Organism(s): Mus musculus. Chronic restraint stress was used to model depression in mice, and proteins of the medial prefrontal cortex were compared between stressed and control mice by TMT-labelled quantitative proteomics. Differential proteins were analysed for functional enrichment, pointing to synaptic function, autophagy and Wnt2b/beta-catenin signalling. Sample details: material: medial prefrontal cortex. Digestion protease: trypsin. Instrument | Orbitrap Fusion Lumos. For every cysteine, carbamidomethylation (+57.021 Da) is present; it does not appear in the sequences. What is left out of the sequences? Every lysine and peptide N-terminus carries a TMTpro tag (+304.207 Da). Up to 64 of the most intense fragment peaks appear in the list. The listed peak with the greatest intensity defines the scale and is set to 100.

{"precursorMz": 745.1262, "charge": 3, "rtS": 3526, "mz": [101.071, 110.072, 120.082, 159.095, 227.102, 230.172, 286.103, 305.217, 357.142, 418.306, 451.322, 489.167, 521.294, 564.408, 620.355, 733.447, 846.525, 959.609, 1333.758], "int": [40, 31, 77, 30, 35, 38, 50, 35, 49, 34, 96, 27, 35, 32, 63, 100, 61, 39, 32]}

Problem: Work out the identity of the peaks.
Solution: 451.322 [y1 +K], 564.408 [y2 +I], 521.294 [b2 +TD], 620.355 [b3 +V], 733.447 [b4 +L], 846.525 [b5 +I], 959.609 [b6 +L], 227.102 [internal PE], 101.071 [Imm-Q], 159.095 [Imm-W], 305.217 [whole tag]

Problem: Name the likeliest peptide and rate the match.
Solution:
1. TDVLILPEAVQWIK, 0.99

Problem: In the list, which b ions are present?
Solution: b2, b3, b4, b5 and b6.

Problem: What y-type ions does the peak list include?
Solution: y1 and y2.

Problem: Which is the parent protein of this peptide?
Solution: Endoplasmic reticulum aminopeptidase 1 (Erap1, Q9EQH2), residues 575 to 588.

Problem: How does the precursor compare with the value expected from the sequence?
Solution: The calculated m/z comes out at 745.1199, for an error of +8.4 ppm.